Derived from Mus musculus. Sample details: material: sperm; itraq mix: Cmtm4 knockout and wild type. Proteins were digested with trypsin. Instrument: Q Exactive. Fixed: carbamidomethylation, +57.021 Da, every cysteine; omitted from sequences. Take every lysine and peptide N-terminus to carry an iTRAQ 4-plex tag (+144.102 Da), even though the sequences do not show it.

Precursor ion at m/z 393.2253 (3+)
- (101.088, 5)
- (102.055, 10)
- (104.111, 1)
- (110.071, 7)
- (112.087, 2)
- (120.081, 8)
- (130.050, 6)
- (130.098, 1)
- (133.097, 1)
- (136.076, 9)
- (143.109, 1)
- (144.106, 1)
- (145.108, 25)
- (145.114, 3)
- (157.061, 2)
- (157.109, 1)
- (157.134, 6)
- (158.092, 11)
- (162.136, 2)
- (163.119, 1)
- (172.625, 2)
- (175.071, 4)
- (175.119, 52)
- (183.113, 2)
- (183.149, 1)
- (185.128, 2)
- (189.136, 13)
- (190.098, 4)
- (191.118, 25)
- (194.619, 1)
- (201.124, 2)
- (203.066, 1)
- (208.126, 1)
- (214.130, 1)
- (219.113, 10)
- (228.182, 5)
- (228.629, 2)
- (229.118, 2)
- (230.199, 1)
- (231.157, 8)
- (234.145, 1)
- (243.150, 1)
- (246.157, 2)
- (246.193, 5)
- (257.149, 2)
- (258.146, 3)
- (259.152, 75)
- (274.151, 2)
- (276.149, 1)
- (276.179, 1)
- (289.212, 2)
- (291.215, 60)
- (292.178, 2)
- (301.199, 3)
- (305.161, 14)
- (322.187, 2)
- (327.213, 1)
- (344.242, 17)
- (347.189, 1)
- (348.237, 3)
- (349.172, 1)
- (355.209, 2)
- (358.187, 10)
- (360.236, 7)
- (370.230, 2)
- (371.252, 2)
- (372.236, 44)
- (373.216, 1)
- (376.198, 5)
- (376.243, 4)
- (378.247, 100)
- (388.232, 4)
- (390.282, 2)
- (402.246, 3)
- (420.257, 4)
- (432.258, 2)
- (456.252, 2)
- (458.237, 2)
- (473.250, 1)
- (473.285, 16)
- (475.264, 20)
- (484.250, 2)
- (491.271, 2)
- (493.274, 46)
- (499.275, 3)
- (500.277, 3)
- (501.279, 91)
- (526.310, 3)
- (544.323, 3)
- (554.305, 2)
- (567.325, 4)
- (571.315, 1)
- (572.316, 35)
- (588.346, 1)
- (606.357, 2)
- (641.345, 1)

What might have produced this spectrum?
1) NIEAIDSK, probability 99%

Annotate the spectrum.
imm E 102.06 | whole tag 145.11 | internal AI-CO 157.13 | internal DS-CO 175.07 | internal AI 185.13 | internal ID-CO 201.12 | internal DS 203.07 | internal ID 229.12 | a1 231.16 | b1 259.15 | y1 291.22 | a2 344.24 | b2-NH3 355.21 | y2-H2O 360.24 | b2 372.24 | y2 378.25 | a3 473.29 | y3-H2O 475.26 | b3-NH3 484.25 | y3 493.27 | b3 501.28 | a4 544.32 | b4-H2O 554.31 | b4 572.32 | y4-H2O 588.35 | y4 606.36

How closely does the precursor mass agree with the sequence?
The calculated value is m/z 393.2271, and the resulting error is -4.5 ppm.

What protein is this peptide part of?
Citrate synthase (Csl, Q80X68), residues 226 to 233.